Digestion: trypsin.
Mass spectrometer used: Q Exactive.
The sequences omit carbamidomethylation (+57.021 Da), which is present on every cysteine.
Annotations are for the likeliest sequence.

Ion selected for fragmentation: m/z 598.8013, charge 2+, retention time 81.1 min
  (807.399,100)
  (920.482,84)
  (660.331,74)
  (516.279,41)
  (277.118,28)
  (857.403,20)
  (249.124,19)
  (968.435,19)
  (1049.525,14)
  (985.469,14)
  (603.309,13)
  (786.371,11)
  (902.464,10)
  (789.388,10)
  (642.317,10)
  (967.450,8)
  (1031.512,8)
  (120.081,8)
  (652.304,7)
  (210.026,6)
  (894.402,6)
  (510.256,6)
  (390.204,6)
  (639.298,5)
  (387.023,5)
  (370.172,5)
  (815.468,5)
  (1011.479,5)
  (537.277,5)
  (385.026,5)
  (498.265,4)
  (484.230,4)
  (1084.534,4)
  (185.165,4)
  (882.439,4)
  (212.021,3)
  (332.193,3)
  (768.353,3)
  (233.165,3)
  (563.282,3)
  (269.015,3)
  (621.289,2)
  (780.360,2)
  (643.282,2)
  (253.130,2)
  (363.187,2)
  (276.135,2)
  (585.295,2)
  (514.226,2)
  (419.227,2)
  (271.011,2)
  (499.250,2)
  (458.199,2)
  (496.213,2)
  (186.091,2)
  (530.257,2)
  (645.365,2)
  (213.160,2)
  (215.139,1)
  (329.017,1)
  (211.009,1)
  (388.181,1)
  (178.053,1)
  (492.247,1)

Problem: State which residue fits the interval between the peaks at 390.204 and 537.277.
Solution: The spacing comes out at 147.073. That corresponds to phenylalanine (F), residue mass 147.068.

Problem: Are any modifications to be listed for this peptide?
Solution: Yes, this peptide carries deamidation on Q2.

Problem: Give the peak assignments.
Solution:
332.193,y3 +GQK
419.227,y4 +S
516.279,y5 +P
603.309,y6 +S
660.331,y7 +G
807.399,y8 +F
920.482,y9 +L
1049.525,y10 +Q[Deamidated]
277.118,b2 +FQ[Deamidated]
390.204,b3 +L
537.277,b4 +F
498.265,y5-H2O
499.250,y5-NH3
585.295,y6-H2O
642.317,y7-H2O
789.388,y8-H2O
1031.512,y10-H2O
249.124,a2
370.172,int(PSGQ)
120.081,immonium F

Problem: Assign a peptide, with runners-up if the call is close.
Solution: FQ[Deamidated]LFGSPSGQK, 99%